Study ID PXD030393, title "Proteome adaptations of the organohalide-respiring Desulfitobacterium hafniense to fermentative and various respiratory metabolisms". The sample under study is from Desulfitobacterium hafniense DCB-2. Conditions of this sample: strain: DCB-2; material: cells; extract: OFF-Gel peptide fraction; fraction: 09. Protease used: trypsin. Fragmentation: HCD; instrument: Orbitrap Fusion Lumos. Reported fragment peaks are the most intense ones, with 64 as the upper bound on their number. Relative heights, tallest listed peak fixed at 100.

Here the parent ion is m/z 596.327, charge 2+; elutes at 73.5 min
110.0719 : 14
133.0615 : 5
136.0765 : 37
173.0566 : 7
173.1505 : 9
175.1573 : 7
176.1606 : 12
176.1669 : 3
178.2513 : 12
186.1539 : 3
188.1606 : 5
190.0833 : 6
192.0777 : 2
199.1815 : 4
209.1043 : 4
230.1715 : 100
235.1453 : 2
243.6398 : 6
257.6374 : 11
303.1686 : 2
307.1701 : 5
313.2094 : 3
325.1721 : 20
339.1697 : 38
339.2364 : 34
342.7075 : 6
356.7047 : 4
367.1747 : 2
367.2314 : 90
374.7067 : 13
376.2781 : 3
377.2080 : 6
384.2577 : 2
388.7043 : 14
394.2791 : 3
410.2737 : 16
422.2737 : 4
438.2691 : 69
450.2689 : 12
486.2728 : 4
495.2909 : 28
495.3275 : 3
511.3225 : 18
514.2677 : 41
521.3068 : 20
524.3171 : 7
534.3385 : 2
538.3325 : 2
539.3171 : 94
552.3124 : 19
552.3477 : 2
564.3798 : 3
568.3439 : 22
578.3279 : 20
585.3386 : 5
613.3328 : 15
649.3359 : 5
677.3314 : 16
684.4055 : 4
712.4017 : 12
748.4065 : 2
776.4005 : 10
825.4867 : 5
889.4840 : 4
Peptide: (+229.16)-M(+15.99)HYVIIGN
Reliability: fairly high
Mods: a TMT 6/10/11-plex tag on the N-terminus and oxidation on M1
Monoisotopic mass: 1190.6321 Da
Share of listed intensity explained: 33%
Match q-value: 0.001
Species: Desulfitobacterium hafniense
Measured neutral mass: 1190.639 Da
Termini: one end was not made by the enzyme
Labelled peaks:
110.0719 : 14 imm H
133.0615 : 5 y1
136.0765 : 37 imm Y
173.0566 : 7 y2-17
173.1505 : 9 ?
175.1573 : 7 ?
176.1606 : 12 ?
176.1669 : 3 ?
178.2513 : 12 ?
186.1539 : 3 ?
188.1606 : 5 ?
190.0833 : 6 y2
192.0777 : 2 ?
199.1815 : 4 ?
209.1043 : 4 ?
230.1715 : 100 tag ion
235.1453 : 2 ?
243.6398 : 6 ?
257.6374 : 11 ?
303.1686 : 2 y3
307.1701 : 5 ?
313.2094 : 3 ?
325.1721 : 20 ?
339.1697 : 38 ?
339.2364 : 34 ?
342.7075 : 6 ?
356.7047 : 4 ?
367.1747 : 2 ?
367.2314 : 90 ?
374.7067 : 13 ?
376.2781 : 3 ?
377.2080 : 6 b1
384.2577 : 2 ?
388.7043 : 14 b4(2+)
394.2791 : 3 ?
410.2737 : 16 ?
422.2737 : 4 ?
438.2691 : 69 ?
450.2689 : 12 b2-64
486.2728 : 4 a2
495.2909 : 28 ?
495.3275 : 3 ?
511.3225 : 18 ?
514.2677 : 41 b2
521.3068 : 20 ?
524.3171 : 7 ?
534.3385 : 2 ?
538.3325 : 2 ?
539.3171 : 94 ?
552.3124 : 19 ?
552.3477 : 2 ?
564.3798 : 3 ?
568.3439 : 22 ?
578.3279 : 20 ?
585.3386 : 5 ?
613.3328 : 15 b3-64
649.3359 : 5 a3
677.3314 : 16 b3
684.4055 : 4 ?
712.4017 : 12 b4-64
748.4065 : 2 a4
776.4005 : 10 b4
825.4867 : 5 b5-64
889.4840 : 4 b5